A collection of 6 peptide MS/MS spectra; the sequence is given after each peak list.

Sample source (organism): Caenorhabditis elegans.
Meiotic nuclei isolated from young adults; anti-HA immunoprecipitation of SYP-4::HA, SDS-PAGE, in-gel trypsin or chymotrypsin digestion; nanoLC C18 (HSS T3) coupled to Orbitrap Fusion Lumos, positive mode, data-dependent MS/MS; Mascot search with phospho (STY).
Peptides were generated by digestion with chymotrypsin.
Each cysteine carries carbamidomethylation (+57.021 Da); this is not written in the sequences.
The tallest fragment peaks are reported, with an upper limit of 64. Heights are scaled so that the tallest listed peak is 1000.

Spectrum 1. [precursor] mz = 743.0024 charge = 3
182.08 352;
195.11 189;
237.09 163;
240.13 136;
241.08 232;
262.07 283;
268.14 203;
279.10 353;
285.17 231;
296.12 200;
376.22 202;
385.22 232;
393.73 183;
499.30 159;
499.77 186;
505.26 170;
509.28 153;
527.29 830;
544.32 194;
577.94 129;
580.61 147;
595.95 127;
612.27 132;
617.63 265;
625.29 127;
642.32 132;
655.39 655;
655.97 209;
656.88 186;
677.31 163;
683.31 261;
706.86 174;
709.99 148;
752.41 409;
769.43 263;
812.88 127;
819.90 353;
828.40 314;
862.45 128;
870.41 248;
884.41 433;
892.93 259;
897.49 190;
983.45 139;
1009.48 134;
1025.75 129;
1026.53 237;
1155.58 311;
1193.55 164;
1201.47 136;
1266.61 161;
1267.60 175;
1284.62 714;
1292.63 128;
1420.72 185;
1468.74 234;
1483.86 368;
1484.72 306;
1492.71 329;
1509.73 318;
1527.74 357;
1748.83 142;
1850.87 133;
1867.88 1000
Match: QRIEKNQEEEKDQEM[Oxidation]NY
P(correct): 99%
Competing matches: none close
Modified residues: oxidation on M15 | Protein: Vitellogenin-6 (vit-6, P18948)
Ion assignments: {"y1": 182.08, "b2-NH3": 268.14, "y2-NH3": 279.10, "b2": 285.17, "y2": 296.12, "b6-H2O 2+": 376.22, "b6 2+": 385.22, "a4": 499.30, "b8-NH3 2+": 505.26, "b4-H2O": 509.28, "b4": 527.29, "b5": 655.39, "b11 2+": 706.86, "b6-NH3": 752.41, "b6": 769.43, "b13-NH3 2+": 819.90, "b13 2+": 828.40, "b14-NH3 2+": 884.41, "b14 2+": 892.93, "b7": 897.49, "b8": 1026.53, "b9": 1155.58, "y9": 1201.47, "b10-H2O": 1266.61, "b10-NH3": 1267.60, "b10": 1284.62, "b12-H2O": 1509.73, "b12": 1527.74, "b15-CH4SO": 1867.88}

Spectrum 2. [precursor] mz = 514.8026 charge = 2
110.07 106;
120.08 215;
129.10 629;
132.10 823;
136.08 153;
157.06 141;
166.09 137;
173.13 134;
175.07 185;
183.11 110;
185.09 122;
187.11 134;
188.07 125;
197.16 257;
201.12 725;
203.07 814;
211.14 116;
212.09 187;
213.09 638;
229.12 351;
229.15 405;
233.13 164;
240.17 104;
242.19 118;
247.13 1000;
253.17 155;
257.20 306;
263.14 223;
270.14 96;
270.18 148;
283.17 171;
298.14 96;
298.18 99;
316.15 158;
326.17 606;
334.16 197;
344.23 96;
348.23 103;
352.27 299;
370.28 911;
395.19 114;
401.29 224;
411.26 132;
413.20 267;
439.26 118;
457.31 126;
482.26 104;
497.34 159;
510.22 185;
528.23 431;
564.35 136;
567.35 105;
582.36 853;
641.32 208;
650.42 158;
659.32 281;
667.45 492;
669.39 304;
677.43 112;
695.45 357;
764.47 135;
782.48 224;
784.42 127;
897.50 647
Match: KKLPDISDL
P(correct): 99%
Competing matches: none close
Modified residues: none | Protein: Probable arginine--tRNA ligase, cytoplasmic (rars-1, Q19825)
Ion assignments: {"y1": 132.10, "internal IS-CO": 173.13, "internal SD-CO": 175.07, "internal IS-H2O": 183.11, "internal PD-CO": 185.09, "internal IS": 201.12, "internal SD": 203.07, "internal LP": 211.14, "internal PD": 213.09, "y2-H2O": 229.12, "b2-NH3": 240.17, "internal KL": 242.19, "y2": 247.13, "b2": 257.20, "b5-NH3 2+": 283.17, "y3-H2O": 316.15, "internal LPD": 326.17, "y3": 334.16, "b6 2+": 348.23, "b3-H2O": 352.27, "b3": 370.28, "internal PDIS": 413.20, "internal LPDI": 439.26, "internal PDISD": 528.23, "b5-H2O": 564.35, "b5": 582.36, "y6-H2O": 641.32, "y6": 659.32, "a6": 667.45, "b6-H2O": 677.43, "b6": 695.45, "b7-H2O": 764.47, "b7": 782.48, "b8": 897.50}

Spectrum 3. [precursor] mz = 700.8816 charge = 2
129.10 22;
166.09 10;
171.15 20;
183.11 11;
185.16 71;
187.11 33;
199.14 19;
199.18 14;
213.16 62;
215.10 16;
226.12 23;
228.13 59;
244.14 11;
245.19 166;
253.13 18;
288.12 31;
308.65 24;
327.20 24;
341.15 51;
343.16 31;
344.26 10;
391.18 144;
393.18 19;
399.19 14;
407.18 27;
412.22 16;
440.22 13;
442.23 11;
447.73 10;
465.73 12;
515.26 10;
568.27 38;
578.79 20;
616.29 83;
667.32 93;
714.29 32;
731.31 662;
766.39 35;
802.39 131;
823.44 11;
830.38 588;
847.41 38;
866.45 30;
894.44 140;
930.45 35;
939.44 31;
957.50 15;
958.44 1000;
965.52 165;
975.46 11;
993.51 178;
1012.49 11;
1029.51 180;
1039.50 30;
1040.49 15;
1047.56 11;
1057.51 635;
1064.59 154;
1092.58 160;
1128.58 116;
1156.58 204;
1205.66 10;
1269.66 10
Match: RSM[Oxidation]PQDVQVVLL
P(correct): 99%
Competing matches: none close
Modified residues: oxidation on M3
Ion assignments: {"internal VV-CO": 171.15, "internal VL-CO": 185.16, "internal DV-CO": 187.11, "internal VV": 199.14, "internal VL": 213.16, "internal DV": 215.10, "internal PQ": 226.12, "internal VQ": 228.13, "b2": 244.14, "y2": 245.19, "internal VQV": 327.20, "internal PQD": 341.15, "internal QDV": 343.16, "y3": 344.26, "b3": 391.18, "b7-NH3 2+": 407.18, "internal PQDV": 440.22, "internal DVQV": 442.23, "internal PQDVQ": 568.27, "b10 2+": 578.79, "b5": 616.29, "b6-CH4SO": 667.32, "b6-NH3": 714.29, "b6": 731.31, "b7-CH4SO": 766.39, "a7": 802.39, "b7": 830.38, "b8-CH4SO": 894.44, "a8": 930.45, "b8": 958.44, "b9-CH4SO": 993.51, "a9": 1029.51, "b9-H2O": 1039.50, "b9-NH3": 1040.49, "b9": 1057.51, "b10-CH4SO": 1092.58, "a10": 1128.58, "b10": 1156.58, "b11-CH4SO": 1205.66, "b11": 1269.66}

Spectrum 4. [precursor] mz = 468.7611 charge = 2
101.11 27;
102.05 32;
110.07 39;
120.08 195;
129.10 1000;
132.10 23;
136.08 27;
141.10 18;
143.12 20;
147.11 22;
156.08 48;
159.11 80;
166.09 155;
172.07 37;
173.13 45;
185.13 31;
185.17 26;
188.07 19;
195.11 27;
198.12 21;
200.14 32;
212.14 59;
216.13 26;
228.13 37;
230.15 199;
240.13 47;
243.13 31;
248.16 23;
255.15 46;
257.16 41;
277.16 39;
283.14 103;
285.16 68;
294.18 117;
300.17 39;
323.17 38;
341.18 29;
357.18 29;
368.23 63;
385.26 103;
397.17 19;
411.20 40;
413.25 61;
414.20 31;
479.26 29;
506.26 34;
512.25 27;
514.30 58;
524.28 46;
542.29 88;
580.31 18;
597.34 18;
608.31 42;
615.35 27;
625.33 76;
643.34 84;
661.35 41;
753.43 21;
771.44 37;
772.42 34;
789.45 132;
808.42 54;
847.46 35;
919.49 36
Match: KGNIETKF
P(correct): 99%
Competing matches: none close
Modified residues: none | Protein: Isocitrate dehydrogenase [NAD] subunit, mitochondrial (idhg-1, Q20049)
Ion assignments: {"a1": 101.11, "immonium E": 102.05, "immonium F": 120.08, "y1": 166.09, "b4-H2O 2+": 198.12, "y2-NH3": 277.16, "b3-NH3": 283.14, "internal GNI": 285.16, "y2": 294.18, "b3": 300.17, "internal NIE": 357.18, "a4": 385.26, "b4": 413.25, "internal GNIE": 414.20, "y4-H2O": 506.26, "a5": 514.30, "b5": 542.29, "a6": 615.35, "b6-H2O": 625.33, "b6": 643.34, "b7-H2O": 753.43, "b7": 771.44, "y7": 808.42}

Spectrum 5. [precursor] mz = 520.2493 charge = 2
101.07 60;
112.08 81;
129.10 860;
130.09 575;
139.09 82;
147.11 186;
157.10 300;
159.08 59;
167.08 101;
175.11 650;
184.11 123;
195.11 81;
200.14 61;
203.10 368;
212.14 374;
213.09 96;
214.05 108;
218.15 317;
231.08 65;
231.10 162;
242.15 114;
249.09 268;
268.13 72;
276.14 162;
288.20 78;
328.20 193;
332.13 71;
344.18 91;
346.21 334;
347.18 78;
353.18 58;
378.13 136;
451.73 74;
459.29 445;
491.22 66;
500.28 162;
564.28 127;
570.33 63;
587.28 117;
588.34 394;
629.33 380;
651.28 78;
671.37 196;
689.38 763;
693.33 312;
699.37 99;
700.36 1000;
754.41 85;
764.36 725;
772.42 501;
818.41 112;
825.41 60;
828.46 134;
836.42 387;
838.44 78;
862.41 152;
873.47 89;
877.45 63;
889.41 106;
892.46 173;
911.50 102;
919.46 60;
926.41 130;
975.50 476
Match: M[Oxidation]KAEM[Oxidation]ERL
P(correct): 90%
Competing matches: none close
Modified residues: oxidation on M1 and oxidation on M5
Ion assignments: {"b2-CH4SO": 212.14, "b2": 276.14, "y2": 288.20, "b3": 347.18, "y4-CH4SO": 500.28, "y4": 564.28, "y5-CH4SO": 629.33, "y5": 693.33, "y6-CH4SO": 700.36, "y6": 764.36, "y7-CH4SO": 828.46, "y7": 892.46}

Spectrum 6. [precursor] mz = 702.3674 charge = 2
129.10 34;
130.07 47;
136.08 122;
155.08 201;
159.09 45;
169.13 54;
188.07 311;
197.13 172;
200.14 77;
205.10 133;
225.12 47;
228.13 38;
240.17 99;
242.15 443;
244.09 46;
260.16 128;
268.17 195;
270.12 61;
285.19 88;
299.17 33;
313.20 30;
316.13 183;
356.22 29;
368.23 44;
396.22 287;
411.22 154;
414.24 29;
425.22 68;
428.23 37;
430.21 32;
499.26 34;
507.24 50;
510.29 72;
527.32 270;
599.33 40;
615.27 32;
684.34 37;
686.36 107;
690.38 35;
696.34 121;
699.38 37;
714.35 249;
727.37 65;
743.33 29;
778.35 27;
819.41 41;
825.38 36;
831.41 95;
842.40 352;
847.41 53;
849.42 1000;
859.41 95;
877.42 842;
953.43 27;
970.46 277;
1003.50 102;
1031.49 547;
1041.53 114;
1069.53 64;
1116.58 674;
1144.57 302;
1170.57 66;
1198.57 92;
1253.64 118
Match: VGRDAQSYPGLQL
P(correct): 99%
Competing matches: none close
Modified residues: none | Protein: Peptidase M16 N-terminal domain-containing protein (ucr-2.3, Q9TZ33)
Ion assignments: {"a2": 129.10, "immonium Y": 136.08, "y2-H2O": 242.15, "y2": 260.16, "internal PGL": 268.17, "internal GLQ": 299.17, "b3": 313.20, "y3-NH3": 356.22, "internal PGLQ": 396.22, "b4": 428.23, "b5": 499.26, "b10-H2O 2+": 507.24, "y5-NH3": 510.29, "y5": 527.32, "a7": 686.36, "y6": 690.38, "b7-H2O": 696.34, "b7": 714.35, "a8": 849.42, "b8-H2O": 859.41, "b8": 877.42, "a10": 1003.50, "b10": 1031.49, "a11": 1116.58, "b11": 1144.57}